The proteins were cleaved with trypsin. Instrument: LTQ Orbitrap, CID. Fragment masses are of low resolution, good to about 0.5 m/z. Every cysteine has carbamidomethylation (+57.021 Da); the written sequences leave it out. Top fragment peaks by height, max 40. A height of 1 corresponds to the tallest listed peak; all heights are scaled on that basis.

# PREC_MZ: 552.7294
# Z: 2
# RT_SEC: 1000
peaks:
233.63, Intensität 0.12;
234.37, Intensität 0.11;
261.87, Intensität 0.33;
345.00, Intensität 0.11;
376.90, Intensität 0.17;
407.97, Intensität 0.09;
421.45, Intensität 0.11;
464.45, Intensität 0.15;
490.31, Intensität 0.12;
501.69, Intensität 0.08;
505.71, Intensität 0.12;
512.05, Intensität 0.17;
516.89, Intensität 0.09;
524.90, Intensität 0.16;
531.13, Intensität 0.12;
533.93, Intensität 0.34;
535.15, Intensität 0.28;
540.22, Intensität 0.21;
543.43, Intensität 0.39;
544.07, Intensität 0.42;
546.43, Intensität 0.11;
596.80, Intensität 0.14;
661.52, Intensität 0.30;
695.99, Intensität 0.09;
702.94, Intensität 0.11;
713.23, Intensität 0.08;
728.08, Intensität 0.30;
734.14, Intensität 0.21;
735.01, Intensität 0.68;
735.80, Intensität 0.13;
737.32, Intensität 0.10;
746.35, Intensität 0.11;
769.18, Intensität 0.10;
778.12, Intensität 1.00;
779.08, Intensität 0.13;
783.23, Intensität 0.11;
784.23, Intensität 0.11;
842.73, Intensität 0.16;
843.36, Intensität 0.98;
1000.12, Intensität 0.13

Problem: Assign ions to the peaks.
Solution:
843.36,y7
261.87,y2 or b2
376.90,b3 or y3
728.08,y6 or b6
543.43,p-H2O++

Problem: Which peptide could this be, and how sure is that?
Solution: NFDYTSDDK, 98%